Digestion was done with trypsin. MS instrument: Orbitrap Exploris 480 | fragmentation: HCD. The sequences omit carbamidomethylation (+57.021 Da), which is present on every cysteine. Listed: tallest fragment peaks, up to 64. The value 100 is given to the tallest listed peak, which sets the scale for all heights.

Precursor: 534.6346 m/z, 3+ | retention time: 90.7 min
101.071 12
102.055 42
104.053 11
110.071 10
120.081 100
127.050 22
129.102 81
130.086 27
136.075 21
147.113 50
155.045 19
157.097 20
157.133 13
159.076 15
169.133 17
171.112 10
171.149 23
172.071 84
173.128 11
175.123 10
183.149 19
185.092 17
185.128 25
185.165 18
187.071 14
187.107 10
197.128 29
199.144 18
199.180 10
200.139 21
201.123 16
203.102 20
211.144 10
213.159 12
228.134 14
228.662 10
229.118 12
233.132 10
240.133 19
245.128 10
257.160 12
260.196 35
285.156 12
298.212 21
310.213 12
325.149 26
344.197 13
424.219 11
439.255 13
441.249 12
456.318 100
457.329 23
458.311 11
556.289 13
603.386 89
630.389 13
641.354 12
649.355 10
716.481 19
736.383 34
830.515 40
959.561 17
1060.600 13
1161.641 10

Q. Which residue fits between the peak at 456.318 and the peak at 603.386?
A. The peaks are 147.068 apart, matching phenylalanine (F) with residue mass 147.068.

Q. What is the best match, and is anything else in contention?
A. GNIGVTTENIFPVIK - confident

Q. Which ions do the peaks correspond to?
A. 147.113 is y1, 260.196 is y2, 456.318 is y4, 228.662 is y4 2+, 603.386 is y5, 830.515 is y7, 959.561 is y8, 1060.600 is y9, 1161.641 is y10, 172.071 is b2, 285.156 is b3, 441.249 is b5, 129.102 is y1-H2O, 130.086 is y1-NH3, 155.045 is b2-NH3, 325.149 is b4-NH3, 424.219 is b5-NH3, 257.160 is a3, 157.097 is int GV, 169.133 is int PV-CO, 171.112 is int IG, 173.128 is int VT-CO, 185.092 is int TT-H2O, 185.165 is int VI-CO, 197.128 is int PV, 200.139 is int NI-CO, 201.123 is int VT, 203.102 is int TT, 213.159 is int VI, 228.134 is int NI, 245.128 is int FP, 310.213 is int PVI, 344.197 is int FPV, 102.055 is immonium E, 120.081 is immonium F

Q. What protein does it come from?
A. Chaperone protein HtpG (htpG, A0A6N2VXT5, Bacteroides intestinalis), residues 4 to 18 (shared; other genes: 5).

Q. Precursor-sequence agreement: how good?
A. The expected m/z is 534.6348, making the error -0.3 ppm.

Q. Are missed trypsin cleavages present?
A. None were missed.

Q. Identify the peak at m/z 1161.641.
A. mz=1161.641; ion=y10; description=the last 10 residues (TTENIFPVIK), charge 1+